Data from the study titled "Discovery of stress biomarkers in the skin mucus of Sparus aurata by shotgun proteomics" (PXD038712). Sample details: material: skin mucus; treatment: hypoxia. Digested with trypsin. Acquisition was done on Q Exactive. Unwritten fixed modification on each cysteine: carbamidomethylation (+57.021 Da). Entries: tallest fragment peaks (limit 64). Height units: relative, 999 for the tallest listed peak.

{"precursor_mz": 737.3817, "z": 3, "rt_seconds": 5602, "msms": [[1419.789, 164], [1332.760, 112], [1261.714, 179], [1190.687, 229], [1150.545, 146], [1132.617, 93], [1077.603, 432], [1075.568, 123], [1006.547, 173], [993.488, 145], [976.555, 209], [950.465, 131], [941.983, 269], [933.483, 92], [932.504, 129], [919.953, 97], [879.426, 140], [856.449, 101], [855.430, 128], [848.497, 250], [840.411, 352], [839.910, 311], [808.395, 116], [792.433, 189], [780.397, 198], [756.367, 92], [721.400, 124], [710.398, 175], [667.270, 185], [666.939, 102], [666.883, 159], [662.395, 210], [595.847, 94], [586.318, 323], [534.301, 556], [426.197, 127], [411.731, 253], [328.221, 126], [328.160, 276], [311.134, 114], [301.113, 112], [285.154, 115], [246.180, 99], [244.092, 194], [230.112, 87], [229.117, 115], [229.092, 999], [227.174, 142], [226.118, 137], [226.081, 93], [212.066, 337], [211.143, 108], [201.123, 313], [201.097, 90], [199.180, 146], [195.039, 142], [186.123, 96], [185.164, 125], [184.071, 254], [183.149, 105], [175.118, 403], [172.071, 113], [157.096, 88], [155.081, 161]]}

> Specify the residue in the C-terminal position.
Arginine, i.e. R.

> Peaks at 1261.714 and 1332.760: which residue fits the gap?
The separation is 71.046, consistent with alanine (A) at residue mass 71.037.

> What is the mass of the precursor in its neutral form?
Mass (neutral) 2209.123 Da, computed as (m/z − 1.00728) × 3.

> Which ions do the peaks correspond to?
* 175.118 = y_1 +R
* 534.301 = y_4 +PYV
* 662.395 = y_5 +K
* 848.497 = y_7 +SV
* 976.555 = y_8 +Q
* 1077.603 = y_9 +T
* 1190.687 = y_10 +L
* 595.847 = y_10++
* 1261.714 = y_11 +A
* 1332.760 = y_12 +A
* 666.883 = y_12++
* 1419.789 = y_13 +S
* 710.398 = y_13++
* 856.449 = y_15++ +EY
* 941.983 = y_17++ +GN
* 229.092 = b_2 +NN
* 328.160 = b_3 +V
* 212.066 = b_2-NH3
* 311.134 = b_3-NH3
* 201.097 = a_2
* 157.096 = internal-VG
* 172.071 = internal-GN
* 226.081 = internal-NE-H2O
* 230.112 = internal-TQ
* 244.092 = internal-NE
* 301.113 = internal-GNE

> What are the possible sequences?
#1 NNVGNEYSAALTQSVKPYVR - 99%

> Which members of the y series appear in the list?
y1, y4, y5, y7, y8, y9, y10, y11, y12, y13, y15 and y17.

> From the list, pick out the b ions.
b2 and b3.

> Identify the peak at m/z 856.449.
The peak at m/z 856.449 belongs to y_15++, i.e. the last 15 residues (EYSAALTQSVKPYVR), charge 2+.